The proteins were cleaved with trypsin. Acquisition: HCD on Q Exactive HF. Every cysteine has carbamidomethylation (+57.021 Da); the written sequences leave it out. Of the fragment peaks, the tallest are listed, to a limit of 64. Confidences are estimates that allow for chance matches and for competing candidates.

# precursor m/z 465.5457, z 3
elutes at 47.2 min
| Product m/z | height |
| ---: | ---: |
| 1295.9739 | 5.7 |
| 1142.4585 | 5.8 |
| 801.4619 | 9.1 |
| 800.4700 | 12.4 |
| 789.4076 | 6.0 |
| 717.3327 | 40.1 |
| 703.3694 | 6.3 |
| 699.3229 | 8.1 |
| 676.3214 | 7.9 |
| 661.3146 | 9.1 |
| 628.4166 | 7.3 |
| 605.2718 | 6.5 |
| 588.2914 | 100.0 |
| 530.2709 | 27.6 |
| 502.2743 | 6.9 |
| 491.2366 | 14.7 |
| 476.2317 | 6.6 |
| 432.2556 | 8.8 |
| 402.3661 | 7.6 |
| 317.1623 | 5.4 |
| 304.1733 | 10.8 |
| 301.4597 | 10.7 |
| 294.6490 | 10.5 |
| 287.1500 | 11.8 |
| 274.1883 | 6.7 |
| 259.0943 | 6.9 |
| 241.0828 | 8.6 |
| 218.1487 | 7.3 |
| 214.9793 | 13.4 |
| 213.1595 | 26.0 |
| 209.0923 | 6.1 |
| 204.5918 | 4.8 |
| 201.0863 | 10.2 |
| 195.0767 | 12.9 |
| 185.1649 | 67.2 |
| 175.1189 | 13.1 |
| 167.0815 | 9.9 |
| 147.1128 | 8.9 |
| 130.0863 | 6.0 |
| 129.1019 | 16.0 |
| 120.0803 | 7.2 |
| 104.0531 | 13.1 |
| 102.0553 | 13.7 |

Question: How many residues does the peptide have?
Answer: A total of 11 residues.

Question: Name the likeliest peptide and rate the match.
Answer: FRPEMEEEEAK
Certainty: very high, 99%
Competing matches: none

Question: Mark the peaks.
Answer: b4 (530.2709); y1-H2O (129.1019); immonium E (102.0553); immonium M (104.0531); b2-NH3 (287.1500); b2 (304.1733); b5 (661.3146); y1 (147.1128); y2 (218.1487); immonium F (120.0803); a4 (502.2743); y4 (476.2317); y5 (605.2718); y1-NH3 (130.0863)

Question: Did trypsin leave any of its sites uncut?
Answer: No, none.

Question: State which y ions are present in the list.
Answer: y1, y2, y4 and y5.

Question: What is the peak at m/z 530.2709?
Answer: The annotation at m/z 530.2709 is b4, which stands for the first 4 residues (FRPE), charge 1+.